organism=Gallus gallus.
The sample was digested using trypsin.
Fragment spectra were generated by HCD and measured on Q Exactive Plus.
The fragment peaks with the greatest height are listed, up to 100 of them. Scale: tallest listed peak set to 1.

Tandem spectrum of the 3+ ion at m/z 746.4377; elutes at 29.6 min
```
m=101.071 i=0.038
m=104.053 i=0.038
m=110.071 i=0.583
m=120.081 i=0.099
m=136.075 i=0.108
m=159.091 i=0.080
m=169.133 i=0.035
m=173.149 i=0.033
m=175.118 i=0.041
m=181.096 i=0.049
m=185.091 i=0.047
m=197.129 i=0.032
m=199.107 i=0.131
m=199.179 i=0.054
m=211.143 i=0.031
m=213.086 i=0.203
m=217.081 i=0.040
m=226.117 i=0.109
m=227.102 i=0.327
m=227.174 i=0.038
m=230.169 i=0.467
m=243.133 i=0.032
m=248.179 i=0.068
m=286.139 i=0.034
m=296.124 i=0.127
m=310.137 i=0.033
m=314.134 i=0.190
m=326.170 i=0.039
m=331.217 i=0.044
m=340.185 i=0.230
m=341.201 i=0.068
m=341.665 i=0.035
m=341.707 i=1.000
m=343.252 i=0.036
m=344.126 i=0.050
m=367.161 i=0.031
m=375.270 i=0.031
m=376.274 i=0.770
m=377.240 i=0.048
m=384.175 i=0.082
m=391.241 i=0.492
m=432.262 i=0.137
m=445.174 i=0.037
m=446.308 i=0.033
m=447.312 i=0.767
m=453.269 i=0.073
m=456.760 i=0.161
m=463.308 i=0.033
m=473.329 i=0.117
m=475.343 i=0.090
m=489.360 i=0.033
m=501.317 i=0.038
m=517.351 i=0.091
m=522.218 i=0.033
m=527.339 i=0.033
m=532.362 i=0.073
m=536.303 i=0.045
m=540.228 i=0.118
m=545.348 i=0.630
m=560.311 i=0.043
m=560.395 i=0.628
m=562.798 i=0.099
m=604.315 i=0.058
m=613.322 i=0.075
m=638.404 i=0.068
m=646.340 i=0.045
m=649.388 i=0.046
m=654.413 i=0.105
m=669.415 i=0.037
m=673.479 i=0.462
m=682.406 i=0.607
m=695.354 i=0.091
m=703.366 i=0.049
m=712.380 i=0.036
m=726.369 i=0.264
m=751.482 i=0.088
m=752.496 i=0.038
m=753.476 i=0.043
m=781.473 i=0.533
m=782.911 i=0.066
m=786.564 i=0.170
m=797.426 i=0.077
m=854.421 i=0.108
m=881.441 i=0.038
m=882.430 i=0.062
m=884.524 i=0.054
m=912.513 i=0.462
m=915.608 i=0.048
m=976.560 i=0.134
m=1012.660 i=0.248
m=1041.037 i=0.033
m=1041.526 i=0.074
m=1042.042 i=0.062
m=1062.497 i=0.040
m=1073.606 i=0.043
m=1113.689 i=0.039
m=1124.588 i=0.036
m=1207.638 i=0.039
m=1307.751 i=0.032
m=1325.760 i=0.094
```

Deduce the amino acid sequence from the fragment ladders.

The precursor ion at m/z 746.4377 carries charge 3+, so its neutral mass is 2236.291 Da.

y series, C-terminal end first, starting from the mass of water plus a proton (19.018):
y1 376.274: +357.256 = K(+229.16)
y2 447.312: +71.038 = A
y3 560.395: +113.083 = L/I
y4 673.479: +113.084 = L/I
y5 786.564: +113.085 = L/I
y6 915.608: +129.044 = E
y7 1012.660: +97.052 = P
The last y ion falls 1224.64 short of MH+, which corresponds to a gap, not read here

b ladder, read from the N-terminal end, beginning with a proton (1.007):
b1 331.217: +330.210 = T with the terminal +229.16
b2 432.262: +101.045 = T
b3 545.348: +113.086 = L/I
b4 682.406: +137.058 = H
b5 781.473: +99.067 = V
b6 912.513: +131.040 = M
b8 1124.588: +212.075 = a gap that may be D + P (this step gives no order)

Between the cleavages of b 1124.588 and y 1012.660, by the precursor mass: 101.06 = T

These singly charged ions give only part of the sequence: [TMT6plex]-TTLHVM<gap 212.075>TPELLLAK[TMT6plex]. Each L may be isoleucine.

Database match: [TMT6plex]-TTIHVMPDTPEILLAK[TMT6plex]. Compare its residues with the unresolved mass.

212.075 = PD (calculated 212.080)
Total: 2236.291 Da calculated, 2236.291 Da from the precursor.

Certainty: near certain, 99%
Explained peaks: 376.274 is y1; 447.312 is y2; 560.395 is y3; 673.479 is y4; 786.564 is y5; 915.608 is y6; 1012.660 is y7; 331.217 is b1; 432.262 is b2; 545.348 is b3; 682.406 is b4; 341.707 is b4++; 781.473 is b5; 391.241 is b5++; 912.513 is b6; 456.760 is b6++; 1124.588 is b8; 562.798 is b8++; 613.322 is b9++; 726.369 is b11++; 782.911 is b12++; 527.339 is b3-H2O; 1207.638 is b9-H2O; 604.315 is b9-H2O++; 517.351 is a3; 654.413 is a4; 753.476 is a5; 884.524 is a6; 181.096 is TP-H2O internal; 185.091 is PD-CO internal; 199.107 is TP internal; 199.179 is IL-CO internal; 213.086 is PD internal; 217.081 is DT internal; 227.102 is PE internal; 227.174 is IL internal; 243.133 is EI internal; 296.124 is PDT-H2O internal; 314.134 is PDT internal; 340.185 is PEI internal; 344.126 is MPD internal; 445.174 is MPDT internal; 453.269 is PEIL internal; 540.228 is PDTPE internal; 104.053 is imm. M; 110.071 is imm. H; 230.169 is tag ion